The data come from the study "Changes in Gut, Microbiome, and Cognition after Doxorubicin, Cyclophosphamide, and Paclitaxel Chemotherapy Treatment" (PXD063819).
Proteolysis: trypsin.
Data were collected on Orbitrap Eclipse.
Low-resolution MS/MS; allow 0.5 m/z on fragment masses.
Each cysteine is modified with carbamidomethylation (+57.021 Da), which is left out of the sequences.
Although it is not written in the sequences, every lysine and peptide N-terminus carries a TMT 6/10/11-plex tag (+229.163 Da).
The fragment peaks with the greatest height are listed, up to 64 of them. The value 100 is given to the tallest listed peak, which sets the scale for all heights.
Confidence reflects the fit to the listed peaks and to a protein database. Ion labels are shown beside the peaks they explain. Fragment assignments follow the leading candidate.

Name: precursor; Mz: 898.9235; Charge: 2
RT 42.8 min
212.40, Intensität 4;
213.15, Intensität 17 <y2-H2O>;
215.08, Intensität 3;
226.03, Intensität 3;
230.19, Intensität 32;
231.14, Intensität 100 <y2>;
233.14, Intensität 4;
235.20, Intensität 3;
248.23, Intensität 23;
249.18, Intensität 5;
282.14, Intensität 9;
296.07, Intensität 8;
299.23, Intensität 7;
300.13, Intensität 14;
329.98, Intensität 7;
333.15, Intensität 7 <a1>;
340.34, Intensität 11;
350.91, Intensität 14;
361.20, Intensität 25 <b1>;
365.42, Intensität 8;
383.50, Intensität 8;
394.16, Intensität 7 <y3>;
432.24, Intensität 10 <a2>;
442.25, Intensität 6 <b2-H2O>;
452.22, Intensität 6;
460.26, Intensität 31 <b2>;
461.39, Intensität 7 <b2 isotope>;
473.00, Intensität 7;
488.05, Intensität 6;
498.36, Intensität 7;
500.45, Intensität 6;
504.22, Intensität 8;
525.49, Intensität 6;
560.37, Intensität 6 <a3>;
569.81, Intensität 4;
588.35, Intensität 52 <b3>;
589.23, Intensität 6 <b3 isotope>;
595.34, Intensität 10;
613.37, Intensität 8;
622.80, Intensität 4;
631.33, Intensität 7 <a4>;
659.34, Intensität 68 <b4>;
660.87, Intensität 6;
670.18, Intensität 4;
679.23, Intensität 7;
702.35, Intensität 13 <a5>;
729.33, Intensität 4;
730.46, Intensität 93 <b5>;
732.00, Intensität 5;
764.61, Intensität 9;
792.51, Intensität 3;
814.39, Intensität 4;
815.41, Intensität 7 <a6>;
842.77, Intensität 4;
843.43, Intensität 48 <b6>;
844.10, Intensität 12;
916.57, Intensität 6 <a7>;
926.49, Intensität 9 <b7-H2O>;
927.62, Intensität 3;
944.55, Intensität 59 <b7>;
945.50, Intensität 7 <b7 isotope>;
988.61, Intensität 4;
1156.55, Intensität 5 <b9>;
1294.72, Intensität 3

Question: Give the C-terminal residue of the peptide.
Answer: That is aspartate (D).

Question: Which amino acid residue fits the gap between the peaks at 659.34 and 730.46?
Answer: The separation is 71.12, consistent with alanine (A) at residue mass 71.04.

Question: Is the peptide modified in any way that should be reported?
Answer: None.

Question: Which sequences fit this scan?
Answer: MVQAALTPDSCYPD - 0.99

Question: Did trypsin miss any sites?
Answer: Missed cleavages: none.

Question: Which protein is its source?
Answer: Immunoglobulin J chain (Jchain, P01592), residues 146 to 159.

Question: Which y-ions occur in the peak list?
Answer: y2 and y3.